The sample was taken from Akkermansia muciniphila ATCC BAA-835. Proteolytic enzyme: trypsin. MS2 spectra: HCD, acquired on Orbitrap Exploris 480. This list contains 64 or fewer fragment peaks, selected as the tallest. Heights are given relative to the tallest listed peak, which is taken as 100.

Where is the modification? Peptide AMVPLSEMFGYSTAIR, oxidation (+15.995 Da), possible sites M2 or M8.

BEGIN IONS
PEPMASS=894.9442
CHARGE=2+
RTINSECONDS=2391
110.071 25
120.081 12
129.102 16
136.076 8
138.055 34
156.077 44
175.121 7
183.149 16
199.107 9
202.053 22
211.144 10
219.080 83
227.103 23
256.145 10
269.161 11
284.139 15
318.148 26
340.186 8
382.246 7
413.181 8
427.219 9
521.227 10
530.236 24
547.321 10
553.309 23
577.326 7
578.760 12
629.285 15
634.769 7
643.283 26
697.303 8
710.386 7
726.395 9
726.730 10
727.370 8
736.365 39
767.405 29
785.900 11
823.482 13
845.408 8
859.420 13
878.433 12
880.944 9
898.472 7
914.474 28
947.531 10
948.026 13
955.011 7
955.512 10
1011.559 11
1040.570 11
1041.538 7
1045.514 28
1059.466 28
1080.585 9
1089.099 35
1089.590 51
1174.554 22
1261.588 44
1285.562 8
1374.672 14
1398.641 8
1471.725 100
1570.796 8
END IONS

It is M2, and not M8, that fits b2 at 219.080, y11 at 1261.588 and y13 at 1471.725. Assigned site M2: AM[Oxidation]VPLSEMFGYSTAIR.

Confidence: fairly high, 90%
Peak annotations: 1471.73 y13; 219.08 b2; 1261.59 y11; 736.37 y13++; 767.41 y7; 914.47 y8; 1045.51 y9; 318.15 b3; 1174.55 y10; 183.15 internal-PL-CO; 1374.67 y12; 859.42 y15++; 120.08 F immonium; 785.90 y14++; 547.32 y5; 211.14 internal-PL; 427.22 internal-PLSE; 1570.80 y14; 136.08 Y immonium; 175.12 y1; 710.39 y6
Apparently also in the isolation window: TTHYGHFTNPELPWEQLDETRLASLKQLLH (4+), giving 156.08 y1; 269.16 y2; 382.25 y3; 697.30 b6; 1059.47 b9; 1285.56 b11; 1398.64 b12